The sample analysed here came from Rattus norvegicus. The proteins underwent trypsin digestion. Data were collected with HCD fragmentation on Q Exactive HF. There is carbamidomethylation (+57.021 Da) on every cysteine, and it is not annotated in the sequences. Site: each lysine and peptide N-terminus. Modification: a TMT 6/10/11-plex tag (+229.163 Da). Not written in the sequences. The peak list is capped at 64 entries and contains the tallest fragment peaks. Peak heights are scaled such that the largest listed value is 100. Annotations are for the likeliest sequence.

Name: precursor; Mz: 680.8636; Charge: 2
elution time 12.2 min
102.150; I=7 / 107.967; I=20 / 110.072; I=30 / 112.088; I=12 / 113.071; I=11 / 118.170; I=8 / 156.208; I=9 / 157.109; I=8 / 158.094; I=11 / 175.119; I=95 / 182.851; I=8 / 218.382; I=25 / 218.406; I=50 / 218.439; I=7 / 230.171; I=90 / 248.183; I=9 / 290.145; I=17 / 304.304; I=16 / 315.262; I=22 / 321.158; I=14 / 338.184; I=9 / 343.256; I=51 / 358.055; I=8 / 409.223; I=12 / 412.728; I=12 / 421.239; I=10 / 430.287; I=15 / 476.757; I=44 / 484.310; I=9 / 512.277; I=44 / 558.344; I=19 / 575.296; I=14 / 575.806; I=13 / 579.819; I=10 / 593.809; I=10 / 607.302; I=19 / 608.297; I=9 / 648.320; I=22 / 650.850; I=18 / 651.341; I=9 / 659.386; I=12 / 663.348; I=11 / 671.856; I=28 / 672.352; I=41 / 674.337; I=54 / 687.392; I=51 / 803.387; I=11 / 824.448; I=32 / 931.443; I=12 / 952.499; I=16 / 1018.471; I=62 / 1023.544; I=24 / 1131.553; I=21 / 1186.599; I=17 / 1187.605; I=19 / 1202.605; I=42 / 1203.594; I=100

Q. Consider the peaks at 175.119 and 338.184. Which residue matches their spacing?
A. Subtraction gives 163.065, which matches the residue mass of tyrosine (Y) (163.063).

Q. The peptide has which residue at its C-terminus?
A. Arginine (R)

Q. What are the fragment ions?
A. 175.119 y1 +R; 338.184 y2 +Y; 409.223 y3 +A; 674.337 y5 +HQ; 803.387 y6 +E; 931.443 y7 +Q; 1018.471 y8 +S; 343.256 b1 +L; 430.287 b2 +S; 558.344 b3 +Q; 687.392 b4 +E; 824.448 b5 +H; 412.728 b5^2+; 952.499 b6 +Q; 476.757 b6^2+; 1023.544 b7 +A; 512.277 b7^2+; 1186.599 b8 +Y; 593.809 b8^2+; 157.109 y1-18; 158.094 y1-17; 321.158 y2-17; 315.262 a1; 671.856 precursor-18^2+; 672.352 precursor-17^2+; 110.072 Imm-H; 112.088 Imm-R-17; 230.171 whole tag; 1187.605 b8 isotope

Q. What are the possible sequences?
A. LSQEHQAYR, 99%

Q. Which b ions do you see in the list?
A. b1, b2, b3, b4, b5, b6, b7 and b8.